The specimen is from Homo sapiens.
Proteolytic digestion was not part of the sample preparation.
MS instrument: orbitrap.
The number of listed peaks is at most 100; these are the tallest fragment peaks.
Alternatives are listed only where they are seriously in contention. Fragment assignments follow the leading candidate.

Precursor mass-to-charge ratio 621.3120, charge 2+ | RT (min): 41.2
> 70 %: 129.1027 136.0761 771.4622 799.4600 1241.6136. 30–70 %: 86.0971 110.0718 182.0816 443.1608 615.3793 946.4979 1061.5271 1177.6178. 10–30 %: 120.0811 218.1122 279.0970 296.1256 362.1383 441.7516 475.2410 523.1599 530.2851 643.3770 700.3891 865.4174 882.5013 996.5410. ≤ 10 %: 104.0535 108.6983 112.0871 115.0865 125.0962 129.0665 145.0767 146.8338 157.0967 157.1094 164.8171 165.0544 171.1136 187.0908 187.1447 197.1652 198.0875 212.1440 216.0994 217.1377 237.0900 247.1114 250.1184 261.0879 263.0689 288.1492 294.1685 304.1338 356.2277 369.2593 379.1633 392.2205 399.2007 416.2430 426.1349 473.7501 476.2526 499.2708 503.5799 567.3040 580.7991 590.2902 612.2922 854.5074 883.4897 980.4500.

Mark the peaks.
182.0816: y1 +Y; 296.1256: y2 +N; 443.1608: y3 +M(ox); 288.1492: b2 +RM; 416.2430: b3 +K; 530.2851: b4 +N; 643.3770: b5 +I; 700.3891: b6 +G; 799.4600: b7 +V; 946.4979: b8 +M(ox); 473.7501: b8²⁺; 279.0970: y2-NH3; 379.1633: y3-CH4SO; 426.1349: y3-NH3; 882.5013: b8-CH4SO; 996.5410: b9-CH4SO; 615.3793: a5; 771.4622: a7; 1241.6136: p; 304.1338: int. GVM(ox); 356.2277: int. KNI; 86.0971: imm. L/I; 104.0535: imm. M; 112.0871: imm. R-NH3; 136.0761: imm. Y

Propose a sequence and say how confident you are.
RMKNIGVM(ox)NY
Confidence: almost certain

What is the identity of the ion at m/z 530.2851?
The peak at m/z 530.2851 belongs to b4, i.e. the first 4 residues (RMKN), charge 1+.

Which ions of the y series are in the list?
y1, y2 and y3.

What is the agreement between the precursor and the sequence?
Taking 621.3101 as the calculated m/z, the error equals +3.1 ppm.

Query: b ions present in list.
b2, b3, b4, b5, b6, b7 and b8.